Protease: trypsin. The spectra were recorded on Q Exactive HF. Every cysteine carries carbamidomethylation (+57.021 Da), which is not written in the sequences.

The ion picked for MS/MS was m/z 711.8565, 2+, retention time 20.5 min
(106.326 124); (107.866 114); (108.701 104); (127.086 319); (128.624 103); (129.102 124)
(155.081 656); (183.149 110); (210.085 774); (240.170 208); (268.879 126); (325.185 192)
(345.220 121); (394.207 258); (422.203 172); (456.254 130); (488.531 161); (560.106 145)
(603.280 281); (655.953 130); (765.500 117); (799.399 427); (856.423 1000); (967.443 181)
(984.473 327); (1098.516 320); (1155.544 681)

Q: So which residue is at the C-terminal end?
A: Arginine [R].

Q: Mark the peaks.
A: 127.086 is a2 | 155.081 is b2 | 240.170 is a3 | 325.185 is b4 | 422.203 is b5-NH3 | 603.280 is y6 | 799.399 is y8 | 856.423 is y9 | 967.443 is y10-NH3 | 984.473 is y10 | 1098.516 is y11 | 1155.544 is y12

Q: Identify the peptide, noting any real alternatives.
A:
- GPIGNQGPVGANGER - very high

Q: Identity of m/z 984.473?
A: Assignment for m/z 984.473: y10, i.e. the last 10 residues (QGPVGANGER), charge 1+.

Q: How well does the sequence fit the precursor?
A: Against the calculated m/z of 711.8578, the error is -1.9 ppm.